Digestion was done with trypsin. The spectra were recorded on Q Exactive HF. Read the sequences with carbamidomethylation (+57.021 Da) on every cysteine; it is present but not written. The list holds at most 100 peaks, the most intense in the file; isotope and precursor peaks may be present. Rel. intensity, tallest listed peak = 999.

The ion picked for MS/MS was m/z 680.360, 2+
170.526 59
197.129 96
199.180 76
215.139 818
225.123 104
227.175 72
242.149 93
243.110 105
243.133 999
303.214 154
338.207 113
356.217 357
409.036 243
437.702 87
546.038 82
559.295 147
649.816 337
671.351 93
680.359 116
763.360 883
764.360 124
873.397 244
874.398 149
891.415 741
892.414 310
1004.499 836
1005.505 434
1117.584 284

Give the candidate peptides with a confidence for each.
{"ELLLQSEEDRK": 0.99}

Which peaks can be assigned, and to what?
mz,ion
199.180,internal LL-CO
215.139,a2
225.123,b2-H2O
227.175,internal LL
242.149,internal LQ
243.133,b2
303.214,y2
338.207,b3-H2O
356.217,b3
437.702,y7-NH3++
559.295,y9++
671.351,prec-H2O++
680.359,prec++
763.360,y6
764.360,y6 M+1
873.397,y7-H2O
874.398,y7-H2O M+1
891.415,y7
892.414,y7 M+1
1004.499,y8
1005.505,y8 M+1
1117.584,y9

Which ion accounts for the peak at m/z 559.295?
Peak m/z 559.295 -> y9++: the last 9 residues (LLQSEEDRK), charge 2+.

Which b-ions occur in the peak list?
b2 and b3.